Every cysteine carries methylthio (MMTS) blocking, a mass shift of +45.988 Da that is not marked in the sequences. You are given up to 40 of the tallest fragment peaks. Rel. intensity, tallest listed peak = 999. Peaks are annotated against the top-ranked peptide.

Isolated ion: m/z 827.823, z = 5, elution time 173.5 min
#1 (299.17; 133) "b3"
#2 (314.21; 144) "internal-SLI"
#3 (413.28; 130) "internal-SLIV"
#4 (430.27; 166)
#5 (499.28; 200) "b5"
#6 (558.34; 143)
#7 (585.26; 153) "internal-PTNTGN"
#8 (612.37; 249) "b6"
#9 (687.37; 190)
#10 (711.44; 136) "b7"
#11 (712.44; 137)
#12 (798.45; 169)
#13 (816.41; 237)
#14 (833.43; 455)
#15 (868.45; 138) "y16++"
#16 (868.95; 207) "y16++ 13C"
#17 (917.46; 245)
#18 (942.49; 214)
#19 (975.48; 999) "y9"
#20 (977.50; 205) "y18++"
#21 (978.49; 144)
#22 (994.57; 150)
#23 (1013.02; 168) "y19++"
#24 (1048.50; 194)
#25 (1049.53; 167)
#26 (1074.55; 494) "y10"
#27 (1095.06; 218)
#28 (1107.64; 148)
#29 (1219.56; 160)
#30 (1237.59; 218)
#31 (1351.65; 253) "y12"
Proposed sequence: VAQSLIVPTNTGNMYTASVYAAFASLLNYVGSDDLQGKR
P(correct): 90%
Also possible: none
Share of listed intensity explained: 52%; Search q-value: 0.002; From protein: Hydroxymethylglutaryl-CoA synthase (ERG13, P54839); Protein's organism: Saccharomyces cerevisiae; Observed mass: 4134.079 Da; Order not fixed by the main ion series: V1-Q3, S4-L5, P8-Y20, A22-F23, A24-L27, N28-Y29, G31-R39

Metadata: Organism of origin: Saccharomyces cerevisiae. Sample details: material: whole cell lysate, affinity pulldown eluate; medium: YPD; time: mid-exponential phase. Digestion: trypsin. Acquisition instrument: Q Exactive.